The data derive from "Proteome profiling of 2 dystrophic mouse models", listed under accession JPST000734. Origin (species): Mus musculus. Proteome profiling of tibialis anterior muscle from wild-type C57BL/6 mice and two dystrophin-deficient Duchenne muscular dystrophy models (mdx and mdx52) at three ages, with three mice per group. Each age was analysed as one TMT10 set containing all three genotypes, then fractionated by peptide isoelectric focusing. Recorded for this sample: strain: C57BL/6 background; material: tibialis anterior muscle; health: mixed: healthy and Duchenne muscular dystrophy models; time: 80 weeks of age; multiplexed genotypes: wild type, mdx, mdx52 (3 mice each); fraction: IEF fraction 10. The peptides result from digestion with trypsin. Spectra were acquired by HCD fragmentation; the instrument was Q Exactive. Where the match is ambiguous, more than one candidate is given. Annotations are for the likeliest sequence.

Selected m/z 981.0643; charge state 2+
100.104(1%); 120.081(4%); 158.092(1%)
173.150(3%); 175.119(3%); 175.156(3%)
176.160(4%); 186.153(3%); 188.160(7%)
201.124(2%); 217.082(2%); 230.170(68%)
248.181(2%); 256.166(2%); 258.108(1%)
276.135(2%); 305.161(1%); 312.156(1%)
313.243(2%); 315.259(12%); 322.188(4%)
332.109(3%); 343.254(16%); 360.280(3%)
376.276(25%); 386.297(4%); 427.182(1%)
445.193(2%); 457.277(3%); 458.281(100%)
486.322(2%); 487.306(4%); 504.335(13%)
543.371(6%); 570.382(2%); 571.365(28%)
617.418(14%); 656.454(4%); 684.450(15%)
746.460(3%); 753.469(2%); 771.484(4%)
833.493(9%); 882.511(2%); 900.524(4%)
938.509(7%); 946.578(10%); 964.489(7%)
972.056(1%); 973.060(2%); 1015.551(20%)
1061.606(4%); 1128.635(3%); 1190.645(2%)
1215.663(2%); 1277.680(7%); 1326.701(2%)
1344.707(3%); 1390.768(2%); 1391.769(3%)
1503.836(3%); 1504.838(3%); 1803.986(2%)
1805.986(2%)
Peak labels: y1 = 376.276 | y2 = 504.335 | y3 = 617.418 | y4 = 746.460 | y5 = 833.493 | y6 = 946.578 | y7 = 1061.606 | y8 = 1190.645 | y9 = 1277.680 | y10 = 1390.768 | y11 = 1503.836 | b1 = 343.254 | b2 = 458.281 | b3 = 571.365 | b4 = 684.450 | b5 = 771.484 | b6 = 900.524 | b7 = 1015.551 | b8 = 1128.635 | b9 = 1215.663 | b10 = 1344.707 | y2-H2O = 486.322 | y2-NH3 = 487.306 | b5-H2O = 753.469 | b6-H2O = 882.511 | b10-H2O = 1326.701 | a1 = 315.259 | a3 = 543.371 | a4 = 656.454 | precursor-H2O++ = 972.056 | internal-IS = 201.124 | internal-SE = 217.082 | internal-SED = 332.109 | internal-ISED = 445.193 | intact tag = 230.170 | y10 isotope = 1391.769 | y11 isotope = 1504.838
Possible peptides:
1) (+229.16)-LDIISEDISELQK(+229.16) - confident, 99%
PTMs: a TMT 6/10/11-plex tag on the N-terminus and a TMT 6/10/11-plex tag on K13
Calculated monoisotopic mass: 1960.1134 Da
Precursor mass error: +0.3 ppm
Backbone bonds with an ion: 12 of 12
Source protein: Nuclear pore complex protein Nup54 (Nup54, Q8BTS4)
Organism: Mus musculus
Neutral mass: 1960.114 Da